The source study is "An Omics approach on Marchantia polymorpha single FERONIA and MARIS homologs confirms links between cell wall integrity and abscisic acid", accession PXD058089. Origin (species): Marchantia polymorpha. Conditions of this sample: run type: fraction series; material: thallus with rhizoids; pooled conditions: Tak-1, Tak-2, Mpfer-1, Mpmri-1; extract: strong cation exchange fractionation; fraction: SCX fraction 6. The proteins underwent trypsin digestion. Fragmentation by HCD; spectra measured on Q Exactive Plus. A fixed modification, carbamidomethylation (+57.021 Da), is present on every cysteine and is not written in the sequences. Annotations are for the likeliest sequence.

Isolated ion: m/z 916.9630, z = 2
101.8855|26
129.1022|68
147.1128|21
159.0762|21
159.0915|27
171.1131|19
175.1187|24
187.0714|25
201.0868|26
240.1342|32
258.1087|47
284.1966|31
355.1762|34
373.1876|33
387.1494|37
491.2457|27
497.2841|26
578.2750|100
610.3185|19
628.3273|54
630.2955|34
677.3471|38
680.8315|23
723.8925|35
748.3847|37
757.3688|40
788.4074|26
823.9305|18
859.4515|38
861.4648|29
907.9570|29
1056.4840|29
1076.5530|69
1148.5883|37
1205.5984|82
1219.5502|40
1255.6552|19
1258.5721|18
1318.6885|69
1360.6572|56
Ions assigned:
y1+ +K	147.1128
y4+ +SQE	491.2457
y5+ +S	578.2750
y6+ +V	677.3471
y7+ +A	748.3847
y8+ +L	861.4648
y10+ +SQ	1076.5530
y11+ +E	1205.5984
y12+ +L	1318.6885
y13++ +K	723.8925
y14++ +E	788.4074
y15++ +A	823.9305
y16++ +A	859.4515
b2+ +DA	187.0714
b3+ +A	258.1087
b4+ +E	387.1494
b6+ +KL	628.3273
b7+ +E	757.3688
b12+	1255.6552
y1-H2O+	129.1022
b6-H2O+	610.3185
a2+	159.0762
precursor-H2O++	907.9570
AV internal	171.1131
AE internal	201.0868
LAV internal	284.1966
Candidate: DAAEKLESQLAVSSQEK
Certainty: 99%
Competing matches: none
Formula: C76H129N21O31; Precursor error: -2.7 ppm; Protein: C2 domain-containing protein (AXG93_879s1070, A0A176WS12); Protein positions: 329-345; Organism: Marchantia polymorpha; Neutral mass: 1831.911 Da